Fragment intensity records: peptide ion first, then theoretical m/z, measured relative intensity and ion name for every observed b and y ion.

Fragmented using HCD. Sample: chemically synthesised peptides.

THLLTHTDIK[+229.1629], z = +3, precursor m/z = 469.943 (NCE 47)
productMz: 239.114; i: 100; id: b2
productMz: 376.276; i: 55; id: y1
productMz: 489.360; i: 43; id: y2
productMz: 352.198; i: 25; id: b3
productMz: 604.387; i: 18; id: y3
productMz: 705.434; i: 15; id: y4
productMz: 465.282; i: 6; id: b4
productMz: 421.750; i: 2; id: y5++
productMz: 566.330; i: 1; id: b5

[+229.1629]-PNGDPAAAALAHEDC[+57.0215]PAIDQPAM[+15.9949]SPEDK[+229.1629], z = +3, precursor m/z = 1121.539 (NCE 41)
productMz: 613.314; i: 100; id: b4
productMz: 376.276; i: 58; id: y1
productMz: 717.398; i: 42; id: y4
productMz: 994.516; i: 30; id: b9
productMz: 923.478; i: 21; id: b8
productMz: 781.404; i: 19; id: b6
productMz: 852.441; i: 19; id: b7
productMz: 1107.600; i: 18; id: b10
productMz: 804.430; i: 17; id: y5
productMz: 1178.637; i: 16; id: b11
productMz: 491.303; i: 13; id: y2
productMz: 780.386; i: 10; id: b14++
productMz: 441.266; i: 6; id: b2
productMz: 498.287; i: 6; id: b3
productMz: 722.873; i: 6; id: b13++
productMz: 658.351; i: 4; id: b12++
productMz: 860.402; i: 4; id: b15++
productMz: 620.345; i: 3; id: y3
productMz: 710.367; i: 2; id: b5
productMz: 944.446; i: 2; id: b17++
productMz: 951.465; i: 2; id: y6
productMz: 1122.531; i: 2; id: b20++
productMz: 359.203; i: 1; id: y4++

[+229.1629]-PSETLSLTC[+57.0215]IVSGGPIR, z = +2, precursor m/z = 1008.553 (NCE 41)
productMz: 175.119; i: 100; id: y1
productMz: 543.298; i: 58; id: b3
productMz: 644.345; i: 56; id: b4
productMz: 844.461; i: 55; id: b6
productMz: 757.429; i: 40; id: b5
productMz: 414.255; i: 32; id: b2
productMz: 1259.678; i: 31; id: y12
productMz: 499.299; i: 18; id: y5
productMz: 586.331; i: 18; id: y6
productMz: 685.399; i: 18; id: y7
productMz: 958.514; i: 16; id: y9
productMz: 1058.593; i: 16; id: b8
productMz: 385.256; i: 15; id: y3
productMz: 442.277; i: 15; id: y4
productMz: 957.545; i: 15; id: b7
productMz: 1059.562; i: 15; id: y10
productMz: 798.483; i: 14; id: y8
productMz: 1172.646; i: 11; id: y11
productMz: 1218.624; i: 11; id: b9
productMz: 1372.762; i: 8; id: y13

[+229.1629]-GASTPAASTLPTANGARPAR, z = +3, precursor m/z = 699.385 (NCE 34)
productMz: 505.778; i: 100; id: y10++
productMz: 546.308; i: 77; id: b4
productMz: 1010.549; i: 61; id: y10
productMz: 714.398; i: 51; id: b6
productMz: 343.209; i: 44; id: y3
productMz: 175.119; i: 43; id: y1
productMz: 775.924; i: 37; id: y16++
productMz: 973.515; i: 30; id: b9
productMz: 785.435; i: 26; id: b7
productMz: 961.518; i: 24; id: b19++
productMz: 877.473; i: 23; id: b17++
productMz: 1086.599; i: 22; id: b10
productMz: 562.320; i: 20; id: y11++
productMz: 445.261; i: 17; id: b3
productMz: 872.468; i: 16; id: b8
productMz: 656.360; i: 13; id: y13++
productMz: 287.192; i: 12; id: b1
productMz: 869.963; i: 12; id: y18++
productMz: 612.844; i: 9; id: y12++
productMz: 371.209; i: 8; id: y7++
productMz: 826.447; i: 8; id: y17++
productMz: 406.728; i: 7; id: y8++
productMz: 691.879; i: 7; id: y14++
productMz: 741.411; i: 7; id: y7
productMz: 913.496; i: 7; id: y9
productMz: 905.482; i: 6; id: y19++
productMz: 314.188; i: 5; id: y6++
productMz: 727.397; i: 5; id: y15++
productMz: 812.449; i: 5; id: y8
productMz: 627.369; i: 4; id: y6
productMz: 1123.633; i: 4; id: y11
productMz: 250.159; i: 3; id: y4++
productMz: 285.677; i: 3; id: y5++
productMz: 457.252; i: 2; id: y9++
productMz: 926.000; i: 2; id: b18++